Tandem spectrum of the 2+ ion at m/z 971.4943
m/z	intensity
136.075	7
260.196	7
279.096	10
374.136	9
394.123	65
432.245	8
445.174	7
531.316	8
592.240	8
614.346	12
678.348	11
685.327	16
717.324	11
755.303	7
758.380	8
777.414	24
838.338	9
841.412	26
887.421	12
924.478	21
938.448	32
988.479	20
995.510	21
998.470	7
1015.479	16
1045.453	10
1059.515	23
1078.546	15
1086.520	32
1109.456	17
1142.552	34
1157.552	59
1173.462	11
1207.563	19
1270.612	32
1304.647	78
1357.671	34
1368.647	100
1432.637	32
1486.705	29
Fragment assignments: 758.38 y6 | 887.42 y7 +E | 1015.48 y8 +Q | 1086.52 y9 +A | 1157.55 y10 +A | 1357.67 y12 +SL | 1486.71 y13 +E | 136.08 Y immonium
Likeliest peptide: GLLTAESLAAQEGSYIYR
Confidence: good
Chemical formula: C86H136N22O29
Theoretical neutral mass: 1940.9844 Da
Mass error: -5.3 ppm
Cleavages seen: 7 of 17
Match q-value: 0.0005
Observed mass: 1940.974 Da
Stretches of unproven order: G1-A5, S7-L8, G13-R18

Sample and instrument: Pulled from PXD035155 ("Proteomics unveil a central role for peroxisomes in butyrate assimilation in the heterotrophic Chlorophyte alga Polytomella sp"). Biological source: Polytomella sp. SAG 198.80. Experimental condition: strain: SAG 198.80; material: cells; medium: HBP medium with butyrate (1 gC/L); time: exponential growth phase. Digestion of the proteins employed trypsin. Acquisition instrument: Q Exactive HF.